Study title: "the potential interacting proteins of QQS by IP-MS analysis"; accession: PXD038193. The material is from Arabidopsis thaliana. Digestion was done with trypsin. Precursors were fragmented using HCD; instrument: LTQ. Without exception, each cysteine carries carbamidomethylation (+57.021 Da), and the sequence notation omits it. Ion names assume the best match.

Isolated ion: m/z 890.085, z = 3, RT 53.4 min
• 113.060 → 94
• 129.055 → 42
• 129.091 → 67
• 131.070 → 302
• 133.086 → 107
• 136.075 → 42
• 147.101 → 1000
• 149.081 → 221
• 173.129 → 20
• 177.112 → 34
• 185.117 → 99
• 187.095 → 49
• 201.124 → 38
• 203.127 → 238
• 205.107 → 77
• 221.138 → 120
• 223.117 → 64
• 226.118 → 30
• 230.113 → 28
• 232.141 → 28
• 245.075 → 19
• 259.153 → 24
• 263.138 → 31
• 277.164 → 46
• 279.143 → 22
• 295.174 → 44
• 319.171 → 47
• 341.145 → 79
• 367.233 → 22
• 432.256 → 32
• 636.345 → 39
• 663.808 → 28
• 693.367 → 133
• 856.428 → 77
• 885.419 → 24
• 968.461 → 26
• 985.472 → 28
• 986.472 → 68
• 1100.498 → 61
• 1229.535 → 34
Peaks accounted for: 232.141 y(2) +GR; 319.171 y(3) +S; 432.256 y(4) +L; 636.345 y(6) +GF; 693.367 y(7) +G; 856.428 y(8) +Y; 985.472 y(9) +E; 1100.498 y(10) +D; 1229.535 y(11) +E; 201.124 b(2) +VT; 885.419 b(7); 986.472 b(8) +T; 663.808 b(11)^2 +PQD; 968.461 b(8)-H2O; 173.129 a(2); 341.145 PQD internal; 136.075 immonium Y
Match: VTVFHWDTPQDLEDEYGGFLSGR (0.99)
Backbone bonds with an ion: 13 of 22
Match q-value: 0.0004